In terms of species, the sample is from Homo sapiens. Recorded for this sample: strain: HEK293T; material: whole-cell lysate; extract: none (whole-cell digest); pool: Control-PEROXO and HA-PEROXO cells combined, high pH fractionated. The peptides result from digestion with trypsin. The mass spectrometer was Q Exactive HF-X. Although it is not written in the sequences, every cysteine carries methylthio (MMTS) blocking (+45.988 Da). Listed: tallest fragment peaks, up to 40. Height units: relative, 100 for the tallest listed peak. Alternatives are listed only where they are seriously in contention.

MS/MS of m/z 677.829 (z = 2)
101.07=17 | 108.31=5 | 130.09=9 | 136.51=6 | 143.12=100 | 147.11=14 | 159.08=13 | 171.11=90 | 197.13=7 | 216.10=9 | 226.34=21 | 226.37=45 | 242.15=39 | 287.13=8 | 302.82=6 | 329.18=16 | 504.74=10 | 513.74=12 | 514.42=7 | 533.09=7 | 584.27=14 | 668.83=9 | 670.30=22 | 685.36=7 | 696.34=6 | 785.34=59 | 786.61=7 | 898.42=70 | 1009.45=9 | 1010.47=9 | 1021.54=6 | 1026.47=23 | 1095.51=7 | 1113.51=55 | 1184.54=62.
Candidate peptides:
  AVASQLDCNFLK (99%)
Modified residues: only the fixed ones | Chemical formula: C58H95N15O18S2 | Theoretical neutral mass: 1353.6421 Da | Explained intensity: 82% | Bond coverage: 7 of 11 | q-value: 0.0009 | From protein: 26S proteasome regulatory subunit 10B (PSMC6, P62333) | Taxon: Homo sapiens | Observed mass: 1353.643 Da | Stretches of unproven order: A1-V2, C8-L11
Fragment annotation: 147.11: y(1); 670.30: y(5); 785.34: y(6); 898.42: y(7); 1026.47: y(8); 513.74: y(8)++; 1113.51: y(9); 1184.54: y(10); 171.11: b(2); 242.15: b(3); 329.18: b(4); 685.36: b(7); 130.09: y(1)-NH3; 1009.45: y(8)-NH3; 504.74: y(8)-H2O++; 1095.51: y(9)-H2O; 584.27: y(10)-NH3++; 143.12: a(2); 159.08: int(AS); 216.10: int(SQ); 287.13: int(ASQ); 101.07: immonium Q